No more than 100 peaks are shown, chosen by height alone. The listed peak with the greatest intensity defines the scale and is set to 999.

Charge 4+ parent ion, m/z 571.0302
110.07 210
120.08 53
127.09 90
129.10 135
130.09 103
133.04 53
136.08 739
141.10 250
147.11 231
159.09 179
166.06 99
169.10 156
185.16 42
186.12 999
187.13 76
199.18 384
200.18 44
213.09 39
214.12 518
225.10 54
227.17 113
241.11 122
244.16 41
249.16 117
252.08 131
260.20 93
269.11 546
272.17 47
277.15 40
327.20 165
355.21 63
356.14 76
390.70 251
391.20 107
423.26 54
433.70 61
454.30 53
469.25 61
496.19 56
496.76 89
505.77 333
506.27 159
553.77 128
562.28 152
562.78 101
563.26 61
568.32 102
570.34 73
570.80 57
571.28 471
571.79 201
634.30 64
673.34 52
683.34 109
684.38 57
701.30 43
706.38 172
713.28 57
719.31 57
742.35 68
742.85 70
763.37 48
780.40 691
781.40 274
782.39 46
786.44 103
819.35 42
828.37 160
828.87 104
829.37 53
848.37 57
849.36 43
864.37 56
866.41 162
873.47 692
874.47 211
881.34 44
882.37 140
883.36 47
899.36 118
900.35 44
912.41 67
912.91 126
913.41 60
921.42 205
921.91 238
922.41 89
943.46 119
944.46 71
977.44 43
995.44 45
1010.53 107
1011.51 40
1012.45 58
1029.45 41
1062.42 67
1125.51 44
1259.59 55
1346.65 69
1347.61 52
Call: NVIIWGN(+0.98)HSSTQYPDVNHAK, fairly confident, 85%; or NVIIWGNHSSTQ(+0.98)YPDVNHAK, doubtful, 5%
Modified residues: deamidation on N7; Elemental formula: C101H149N29O32; Calculated mass: 2280.0923 Da; Intensity explained: 53%; Bond coverage: 14 of 19; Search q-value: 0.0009; Neutral mass: 2280.092 Da; Stretches of unproven order: N1-V2, G6-N7, S10-Q12, H18-A19
Fragment ions, assuming the first: imm. H (110.07) | y_1-H2O (129.10) | y_1-NH3 (130.09) | imm. Y (136.08) | y_1 (147.11) | imm. W (159.09) | a_2 (186.12) | a_2+i (187.13) | internal II-CO (199.18) | internal II-CO+i (200.18) | internal PD (213.09) | b_2 (214.12) | internal HS (225.10) | internal II (227.17) | b_3 (327.20) | y_3 (355.21) | y_7^2 (390.70) | y_7^2+i (391.20) | b_4-NH3 (423.26) | y_4 (469.25) | internal WGN(+0.98)H (496.19) | internal PDVNH (563.26) | y_5 (568.32) | y_6 (683.34) | y_13^2 (742.35) | b_13-NH3^2 (742.85) | y_7-NH3 (763.37) | y_7 (780.40) | y_7+i (781.40) | y_15^2 (828.37) | y_15^2+i (828.87) | y_15^2+2i (829.37) | y_16-H2O^2 (912.41) | y_16-NH3^2 (912.91) | y_16-NH3^2+i (913.41) | y_16^2 (921.42) | y_16^2+i (921.91) | y_16^2+2i (922.41) | y_8 (943.46) | y_8+i (944.46) | y_11 (1259.59) | y_12 (1346.65)

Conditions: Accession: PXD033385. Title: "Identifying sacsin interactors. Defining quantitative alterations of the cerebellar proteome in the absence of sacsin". Organisms in this study: Homo sapiens and Mus musculus. Experimental condition: strain: C57BL/6; material: cerebellum; genotype: wild type; extract: whole tissue lysate (8 M urea); method: Orbitrap Exploris 480. Digestion of the proteins employed trypsin. Method used for fragmentation: HCD.